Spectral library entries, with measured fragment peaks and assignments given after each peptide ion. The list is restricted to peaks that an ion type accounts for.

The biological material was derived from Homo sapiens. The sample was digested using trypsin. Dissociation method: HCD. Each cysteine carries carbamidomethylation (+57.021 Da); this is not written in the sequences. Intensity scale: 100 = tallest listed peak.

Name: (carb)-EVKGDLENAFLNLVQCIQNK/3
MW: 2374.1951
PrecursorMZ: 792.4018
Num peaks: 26
101.071 10 imm(Q)
120.081 100 imm(F)
129.102 18 y1-H2O+
147.113 17 y1+
186.087 16 internal NA
200.140 11 internal LN-CO
228.134 20 internal LN
242.150 13 internal IQ
261.156 23 y2+
371.203 10 y3-H2O+
372.189 17 y3-NH3+
389.214 21 y3+
464.721 29 b8++
500.241 11 b9++
554.257 11 b5-H2O+
662.330 27 y5+
773.363 19 y6-NH3+
790.389 45 y6+
814.395 9 b7+
889.458 58 y7+
928.438 11 b8+
981.463 11 b9-H2O+
999.474 23 b9+
1002.546 21 y8+
1116.582 48 y9+
1229.662 11 y10+
Certainty: 0.99

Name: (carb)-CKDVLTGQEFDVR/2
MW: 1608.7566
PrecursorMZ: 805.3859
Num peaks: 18
120.081 12 imm(F)
133.043 15 imm(C(cam))
175.119 65 y1+
176.049 12 a1+
204.044 14 b1+
244.130 10 internal KD
274.188 100 y2+
430.138 16 b3-NH3+
447.166 33 b3+
546.235 11 b4+
796.378 13 parent-H2O++
850.406 44 y7+
951.453 78 y8+
1064.539 81 y9+
1163.608 35 y10+
1278.633 51 y11+
1406.722 10 y12+
1435.649 17 b12+
Certainty: 0.99